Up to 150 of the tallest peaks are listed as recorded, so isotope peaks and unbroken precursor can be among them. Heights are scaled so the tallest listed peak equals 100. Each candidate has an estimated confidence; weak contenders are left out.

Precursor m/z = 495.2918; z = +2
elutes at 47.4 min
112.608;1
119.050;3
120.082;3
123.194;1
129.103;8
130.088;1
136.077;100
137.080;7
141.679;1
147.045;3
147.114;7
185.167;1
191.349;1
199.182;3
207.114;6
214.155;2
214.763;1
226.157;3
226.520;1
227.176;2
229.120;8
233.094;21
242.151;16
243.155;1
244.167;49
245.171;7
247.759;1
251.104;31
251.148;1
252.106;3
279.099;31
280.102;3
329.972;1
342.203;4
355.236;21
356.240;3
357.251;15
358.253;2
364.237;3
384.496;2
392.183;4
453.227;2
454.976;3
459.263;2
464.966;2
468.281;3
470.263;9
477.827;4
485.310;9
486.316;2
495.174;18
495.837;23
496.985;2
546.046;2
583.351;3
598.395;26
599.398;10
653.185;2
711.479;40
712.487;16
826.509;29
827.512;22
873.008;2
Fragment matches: y1 = 147.114; y2 = 244.167; y3 = 357.251; y4 = 485.310; y5 = 598.395; y6 = 711.479; y7 = 826.509; b2 = 279.099; b3 = 392.183; y1-H2O = 129.103; y1-NH3 = 130.088; y2-H2O = 226.157; y4-NH3 = 468.281; a2 = 251.104; LL-CO internal = 199.182; LQ-CO internal = 214.155; LL internal = 227.176; DL internal = 229.120; LQ internal = 242.151; DLL internal = 342.203; LLQ internal = 355.236; DLLQ internal = 470.263; immonium Y = 136.077; immonium Y M+1 = 137.080; LQ internal M+1 = 243.155; y2 M+1 = 245.171; a2 M+1 = 252.106; b2 M+1 = 280.102; LLQ internal M+1 = 356.240; y3 M+1 = 358.253; y4 M+1 = 486.316; y5 M+1 = 599.398; y6 M+1 = 712.487; y7 M+1 = 827.512
Top candidate: YDLLQLPK
Certainty: 99%
Modifications: none | Matched intensity: 81% | Backbone bonds with an ion: 7 of 7 | Protein: Gamma-parvin (PARVG, Q9HBI0) | Position in protein: 7-14 | Neutral mass: 988.569 Da | Order not fixed by the main ion series: none

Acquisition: Sample source (organism): Homo sapiens. Fragmentation used: HCD.